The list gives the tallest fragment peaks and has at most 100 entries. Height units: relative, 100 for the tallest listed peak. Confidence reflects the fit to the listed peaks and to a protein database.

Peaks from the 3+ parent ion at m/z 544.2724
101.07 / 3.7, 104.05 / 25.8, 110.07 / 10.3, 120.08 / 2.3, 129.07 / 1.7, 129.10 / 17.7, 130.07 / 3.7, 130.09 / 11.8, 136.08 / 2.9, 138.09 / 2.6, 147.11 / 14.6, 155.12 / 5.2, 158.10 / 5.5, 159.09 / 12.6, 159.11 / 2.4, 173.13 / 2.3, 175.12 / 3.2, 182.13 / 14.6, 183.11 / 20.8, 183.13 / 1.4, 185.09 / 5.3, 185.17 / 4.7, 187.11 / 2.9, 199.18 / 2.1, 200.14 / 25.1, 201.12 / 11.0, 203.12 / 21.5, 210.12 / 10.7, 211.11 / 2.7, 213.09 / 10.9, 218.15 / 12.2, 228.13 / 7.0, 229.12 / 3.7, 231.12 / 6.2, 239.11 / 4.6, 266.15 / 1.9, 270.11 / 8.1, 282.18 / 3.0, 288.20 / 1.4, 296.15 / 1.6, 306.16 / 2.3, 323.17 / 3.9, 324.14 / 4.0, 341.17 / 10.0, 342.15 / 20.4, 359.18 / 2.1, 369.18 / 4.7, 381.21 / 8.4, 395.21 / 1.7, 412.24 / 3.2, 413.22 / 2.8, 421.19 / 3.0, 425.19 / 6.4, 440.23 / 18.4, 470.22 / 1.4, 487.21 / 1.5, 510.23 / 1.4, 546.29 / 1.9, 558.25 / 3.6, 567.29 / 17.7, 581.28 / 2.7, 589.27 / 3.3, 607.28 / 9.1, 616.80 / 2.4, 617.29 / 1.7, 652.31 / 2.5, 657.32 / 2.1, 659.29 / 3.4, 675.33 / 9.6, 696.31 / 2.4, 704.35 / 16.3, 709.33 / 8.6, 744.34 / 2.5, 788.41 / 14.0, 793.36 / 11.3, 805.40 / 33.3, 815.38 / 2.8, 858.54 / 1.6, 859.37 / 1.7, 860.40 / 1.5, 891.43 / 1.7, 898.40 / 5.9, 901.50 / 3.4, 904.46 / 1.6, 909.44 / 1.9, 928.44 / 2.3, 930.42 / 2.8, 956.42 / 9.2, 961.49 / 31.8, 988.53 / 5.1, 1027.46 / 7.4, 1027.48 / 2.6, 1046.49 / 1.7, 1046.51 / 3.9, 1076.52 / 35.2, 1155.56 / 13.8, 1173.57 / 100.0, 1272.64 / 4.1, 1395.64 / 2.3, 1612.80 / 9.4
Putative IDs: {"QVMVPN[Deamidated]GVTHWYAK": "99%"}
PTMs: deamidation on N6
Formula: C75H111N19O20S
Monoisotopic mass: 1629.7973 Da
Precursor error: -1.2 ppm
Backbone bonds with an ion: 11 of 13
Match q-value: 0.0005
Order not shown by the fragments: Q1-V2, G7-V8
Explained peaks:
* 147.11 = y1+ +K
* 218.15 = y2+ +A
* 381.21 = y3+ +Y
* 567.29 = y4+ +W
* 704.35 = y5+ +H
* 805.40 = y6+ +T
* 961.49 = y8+ +GV
* 1076.52 = y9+ +N[Deamidated]
* 1173.57 = y10+ +P
* 1272.64 = y11+ +V
* 228.13 = b2+ +QV
* 359.18 = b3+ +M
* 129.10 = y1-H2O+
* 130.09 = y1-NH3+
* 201.12 = y2-NH3+
* 1155.56 = y10-H2O+
* 210.12 = b2-H2O+
* 211.11 = b2-NH3+
* 342.15 = b3-NH3+
* 440.23 = b4-H2O+
* 652.31 = b6-H2O+
* 709.33 = b7-H2O+
* 909.44 = b9-H2O+
* 1046.51 = b10-H2O+
* 616.80 = b11-H2O++
* 617.29 = b11-NH3++
* 1395.64 = b12-H2O+
* 101.07 = a1+
* 200.14 = a2+
* 185.09 = internal-PN[Deamidated]-CO
* 203.12 = internal-VM-CO
* 213.09 = internal-PN[Deamidated]
* 231.12 = internal-VM
* 239.11 = internal-TH
* 270.11 = internal-PN[Deamidated]G
* 296.15 = internal-HW-CO
* 324.14 = internal-HW
* 369.18 = internal-VPN[Deamidated]G
* 395.21 = internal-GVTH
* 421.19 = internal-WYA
* 425.19 = internal-THW
* 470.22 = internal-PN[Deamidated]GVT
* 487.21 = internal-HWY
* 607.28 = internal-PN[Deamidated]GVTH
* 104.05 = imm. M
* 110.07 = imm. H
* 136.08 = imm. Y
* 159.09 = imm. W

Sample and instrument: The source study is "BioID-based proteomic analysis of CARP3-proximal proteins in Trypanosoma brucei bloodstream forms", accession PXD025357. Origin (species): Trypanosoma brucei. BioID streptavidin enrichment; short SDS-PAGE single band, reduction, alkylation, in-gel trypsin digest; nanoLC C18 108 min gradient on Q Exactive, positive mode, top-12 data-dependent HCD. Sample conditions: material: cells; time: bloodstream form. Cleavage enzyme: trypsin. Measurements were performed with Q Exactive as the instrument. Peaks come from MaxQuant's processed lists, in which most multiply charged fragments are given as 1+.